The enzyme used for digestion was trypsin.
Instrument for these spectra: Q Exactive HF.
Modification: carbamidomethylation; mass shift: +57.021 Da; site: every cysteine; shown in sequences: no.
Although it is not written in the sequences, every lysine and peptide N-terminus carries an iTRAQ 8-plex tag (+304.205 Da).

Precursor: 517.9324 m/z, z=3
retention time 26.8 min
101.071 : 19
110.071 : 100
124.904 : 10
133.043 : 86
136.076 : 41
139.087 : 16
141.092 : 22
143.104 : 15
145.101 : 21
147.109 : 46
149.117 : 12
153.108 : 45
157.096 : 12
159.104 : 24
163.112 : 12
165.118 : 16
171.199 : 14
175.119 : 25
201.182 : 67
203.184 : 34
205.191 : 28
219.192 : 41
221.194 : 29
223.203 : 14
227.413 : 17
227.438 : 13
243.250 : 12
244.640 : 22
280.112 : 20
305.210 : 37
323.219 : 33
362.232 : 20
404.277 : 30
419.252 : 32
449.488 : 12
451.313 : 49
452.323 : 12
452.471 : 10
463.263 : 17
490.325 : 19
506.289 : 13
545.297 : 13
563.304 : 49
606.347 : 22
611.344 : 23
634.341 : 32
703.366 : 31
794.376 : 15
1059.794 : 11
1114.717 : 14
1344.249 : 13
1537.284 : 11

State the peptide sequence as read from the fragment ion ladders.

Precursor m/z 517.9324 at 3+ works out to 1550.775 Da neutral mass.

Starting from a proton (1.007), the b series reads from the N-terminus:
b1 419.252: +418.245 = N with the terminal +304.21
b2 506.289: +87.037 = S
b3 563.304: +57.015 = G
b4 634.341: +71.037 = A
b5 794.376: +160.035 = C(+57.02)
Gap between the last b ion and the whole peptide (MH+, less water): 739.40 = an unassigned stretch

Result: NSGAC[gap 739.40], incomplete where a mass is shown.

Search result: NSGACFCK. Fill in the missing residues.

739.40 Da is FC[+57.0215]K[+304.2054], whose residues add up to 739.399.
Total: 1550.779 Da calculated, 1550.775 Da from the precursor.

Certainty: 99%
Fragment matches:
133.04 → Imm-C(cam)
451.31 → y1
563.30 → b3
305.21 → whole tag
634.34 → b4
419.25 → b1
611.34 → y2
606.35 → a4
794.38 → b5
506.29 → b2
545.30 → b3-H2O